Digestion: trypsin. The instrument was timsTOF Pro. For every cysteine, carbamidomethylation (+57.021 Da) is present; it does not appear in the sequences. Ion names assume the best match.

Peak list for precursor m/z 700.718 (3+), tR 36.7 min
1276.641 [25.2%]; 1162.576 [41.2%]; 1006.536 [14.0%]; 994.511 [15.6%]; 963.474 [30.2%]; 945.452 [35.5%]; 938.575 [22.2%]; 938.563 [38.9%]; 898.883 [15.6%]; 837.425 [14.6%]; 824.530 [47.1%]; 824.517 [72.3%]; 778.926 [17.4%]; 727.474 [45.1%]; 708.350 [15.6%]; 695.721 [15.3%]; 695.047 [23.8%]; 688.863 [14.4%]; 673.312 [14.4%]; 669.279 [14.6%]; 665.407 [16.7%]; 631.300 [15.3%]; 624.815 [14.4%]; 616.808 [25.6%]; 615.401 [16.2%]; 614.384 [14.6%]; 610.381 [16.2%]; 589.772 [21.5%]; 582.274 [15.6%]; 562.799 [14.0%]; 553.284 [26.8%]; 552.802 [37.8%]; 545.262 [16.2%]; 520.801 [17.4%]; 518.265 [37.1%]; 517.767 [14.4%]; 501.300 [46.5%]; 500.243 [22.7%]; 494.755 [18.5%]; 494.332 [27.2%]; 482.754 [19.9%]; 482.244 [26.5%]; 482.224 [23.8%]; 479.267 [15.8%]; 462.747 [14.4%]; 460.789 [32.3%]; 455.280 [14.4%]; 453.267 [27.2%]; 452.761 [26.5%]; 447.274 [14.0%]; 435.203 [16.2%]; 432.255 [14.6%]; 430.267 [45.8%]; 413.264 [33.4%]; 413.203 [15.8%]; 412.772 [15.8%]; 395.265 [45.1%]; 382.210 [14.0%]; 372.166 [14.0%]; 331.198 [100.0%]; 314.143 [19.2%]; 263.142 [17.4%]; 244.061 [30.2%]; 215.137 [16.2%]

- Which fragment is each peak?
  y3+ at 331.198; y4+ at 430.267; y5+ at 501.300; y6+ at 614.384; y7+ at 727.474; y8+ at 824.530; y8++ at 412.772; y9+ at 938.563; b2+ at 215.137; b8+ at 963.474; b8++ at 482.244; b9++ at 517.767; b10++ at 553.284; b11+ at 1162.576; b12+ at 1276.641; y9-H2O++ at 460.789; b8-H2O+ at 945.452; prec-NH3+++ at 695.047; int GNPL at 382.210; int PLIA at 395.265; int PLIAV at 494.332

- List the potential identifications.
  ITFKDTEQAAGNPLIAVPSK
Chance of being right: 0.99

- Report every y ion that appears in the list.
  y3, y4, y5, y6, y7, y8 and y9.

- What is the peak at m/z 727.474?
  It is y7+ at m/z 727.474: the last 7 residues (LIAVPSK), charge 1+.

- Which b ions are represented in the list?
  b2, b8, b9, b10, b11 and b12.